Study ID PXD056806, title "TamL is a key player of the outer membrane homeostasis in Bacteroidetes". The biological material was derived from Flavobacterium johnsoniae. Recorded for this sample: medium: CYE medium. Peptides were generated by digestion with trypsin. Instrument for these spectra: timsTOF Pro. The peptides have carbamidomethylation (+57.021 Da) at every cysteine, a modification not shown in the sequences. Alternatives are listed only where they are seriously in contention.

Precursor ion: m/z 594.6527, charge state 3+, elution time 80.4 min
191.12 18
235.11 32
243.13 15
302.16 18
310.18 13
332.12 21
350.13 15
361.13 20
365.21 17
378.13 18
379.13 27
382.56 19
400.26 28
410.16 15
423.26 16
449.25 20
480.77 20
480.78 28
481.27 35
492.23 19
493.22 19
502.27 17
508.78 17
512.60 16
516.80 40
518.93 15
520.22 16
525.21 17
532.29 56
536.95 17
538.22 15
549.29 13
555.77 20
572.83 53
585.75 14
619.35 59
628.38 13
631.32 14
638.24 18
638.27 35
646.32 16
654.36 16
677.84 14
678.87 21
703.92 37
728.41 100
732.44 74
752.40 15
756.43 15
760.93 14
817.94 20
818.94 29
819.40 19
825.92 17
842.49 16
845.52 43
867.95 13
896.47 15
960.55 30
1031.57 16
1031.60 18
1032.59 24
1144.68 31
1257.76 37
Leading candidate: FDDFLLADILNTTKR
Probability: 99%
Close rivals: nothing close
Modified residues: none
Theoretical neutral mass: 1780.9359 Da
Mass error: +0.2 ppm
Matched intensity: 35%
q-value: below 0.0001
Order not shown by the fragments: N11-R15
Peaks accounted for:
235.11: a2+
310.18: y5++
350.13: a3+
378.13: b3+
423.26: y7++
480.78: y8++
525.21: b4+
572.83: y10++
619.35: y5+
638.27: b5+
732.44: y6+
817.94: y14++
845.52: y7+
960.55: y8+
1031.57: y9+
1144.68: y10+
1257.76: y11+